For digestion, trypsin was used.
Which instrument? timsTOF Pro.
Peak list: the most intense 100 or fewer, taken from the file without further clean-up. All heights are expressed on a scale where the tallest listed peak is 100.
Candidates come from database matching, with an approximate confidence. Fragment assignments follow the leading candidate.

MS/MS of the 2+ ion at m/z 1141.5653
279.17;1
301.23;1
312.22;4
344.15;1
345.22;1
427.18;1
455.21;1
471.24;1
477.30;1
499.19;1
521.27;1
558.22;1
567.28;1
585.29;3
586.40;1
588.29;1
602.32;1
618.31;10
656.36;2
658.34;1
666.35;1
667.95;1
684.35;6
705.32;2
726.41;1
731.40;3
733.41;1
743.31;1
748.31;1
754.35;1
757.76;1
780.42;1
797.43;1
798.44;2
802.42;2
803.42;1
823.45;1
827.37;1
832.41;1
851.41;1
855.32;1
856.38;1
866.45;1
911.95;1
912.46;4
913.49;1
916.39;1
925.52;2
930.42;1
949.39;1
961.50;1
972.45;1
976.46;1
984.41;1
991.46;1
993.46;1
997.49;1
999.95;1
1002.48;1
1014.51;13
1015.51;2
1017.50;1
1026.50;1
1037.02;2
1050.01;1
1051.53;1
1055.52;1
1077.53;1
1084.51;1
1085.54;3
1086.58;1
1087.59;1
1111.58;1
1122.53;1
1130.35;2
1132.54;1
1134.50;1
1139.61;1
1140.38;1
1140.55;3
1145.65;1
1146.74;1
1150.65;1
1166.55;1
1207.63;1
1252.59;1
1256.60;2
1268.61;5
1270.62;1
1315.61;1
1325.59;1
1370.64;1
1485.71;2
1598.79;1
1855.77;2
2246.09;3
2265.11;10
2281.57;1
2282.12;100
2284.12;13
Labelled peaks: y3 (345.22), y6 (618.31), y7 (731.40), y8 (802.42), y10 (1014.51), y11 (1085.54), y13 (1256.60), y14 (1370.64), y15 (1485.71), y16 (1598.79), y20(2+) (999.95), b6 (585.29), b7 (684.35), b8 (797.43), b9 (912.46), b10 (1026.50), b13 (1268.61), y10-17 (997.49), y20-17(2+) (991.46), b6-18 (567.28), b7-18 (666.35), b11-18 (1122.53), prec-18(2+) (1132.54), prec (2282.12), y10 isotope (1015.51)
Likeliest peptide: LAVADDVIDNNGAPDAIASDVAR
Probability: 90%
Precursor error: -1.1 ppm | Share of listed intensity explained: 62%